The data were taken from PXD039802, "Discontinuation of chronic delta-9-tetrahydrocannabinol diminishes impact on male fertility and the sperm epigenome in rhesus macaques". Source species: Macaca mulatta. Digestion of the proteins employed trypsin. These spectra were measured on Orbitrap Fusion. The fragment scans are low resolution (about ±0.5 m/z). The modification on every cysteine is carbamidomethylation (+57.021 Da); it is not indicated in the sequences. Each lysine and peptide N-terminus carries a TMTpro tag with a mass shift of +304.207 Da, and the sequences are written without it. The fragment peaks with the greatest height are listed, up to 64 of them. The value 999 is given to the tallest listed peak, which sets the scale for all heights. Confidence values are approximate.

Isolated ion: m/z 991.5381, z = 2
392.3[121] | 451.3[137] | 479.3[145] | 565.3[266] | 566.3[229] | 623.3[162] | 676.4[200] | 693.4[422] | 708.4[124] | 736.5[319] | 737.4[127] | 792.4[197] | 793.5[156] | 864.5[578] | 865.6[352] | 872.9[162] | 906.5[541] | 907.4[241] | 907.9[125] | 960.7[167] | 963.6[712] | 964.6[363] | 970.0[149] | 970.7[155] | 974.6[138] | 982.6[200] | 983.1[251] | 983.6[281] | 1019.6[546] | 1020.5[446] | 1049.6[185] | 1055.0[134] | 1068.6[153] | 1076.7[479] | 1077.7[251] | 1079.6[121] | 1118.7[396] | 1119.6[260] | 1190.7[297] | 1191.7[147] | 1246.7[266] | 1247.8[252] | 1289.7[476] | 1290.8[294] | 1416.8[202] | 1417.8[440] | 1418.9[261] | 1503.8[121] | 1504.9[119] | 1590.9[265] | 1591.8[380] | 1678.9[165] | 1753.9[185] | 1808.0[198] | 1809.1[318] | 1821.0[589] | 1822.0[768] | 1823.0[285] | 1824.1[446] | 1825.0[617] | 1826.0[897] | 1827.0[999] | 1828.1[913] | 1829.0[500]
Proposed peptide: SSSGLQVLNVQFGGER
Match confidence: 0.99
Other contenders: none close
Mods: only the fixed ones
Molecular formula: C79[13C]7H141N23[15N]2O28
Theoretical neutral mass: 1981.0553 Da
Measured neutral mass: 1981.062 Da
Order taken from the database: F12-G14
Annotation:
963.6 → b7
864.5 → b6
1019.6 → y9
906.5 → y8
1076.7 → b8
1289.7 → b10
1020.5 → y9 M+1
1417.8 → b11
693.4 → y6
1118.7 → y10
964.6 → b7 M+1
865.6 → b6 M+1
736.5 → b5
1190.7 → b9
1290.8 → b10 M+1
1246.7 → y11
565.3 → y5
1590.9 → y15
1418.9 → b11 M+1
1119.6 → y10 M+1
1247.8 → y11 M+1
1077.7 → b8 M+1
907.4 → y8 M+1
566.3 → b3
1416.8 → y13
676.4 → y6-17
982.6 → p-18^2
1808.0 → b15
792.4 → y7
1678.9 → b14
623.3 → b4
1191.7 → b9 M+1
479.3 → b2
451.3 → a2
737.4 → b5 M+1
708.4 → a5
1503.8 → y14
392.3 → b1
1504.9 → y14 M+1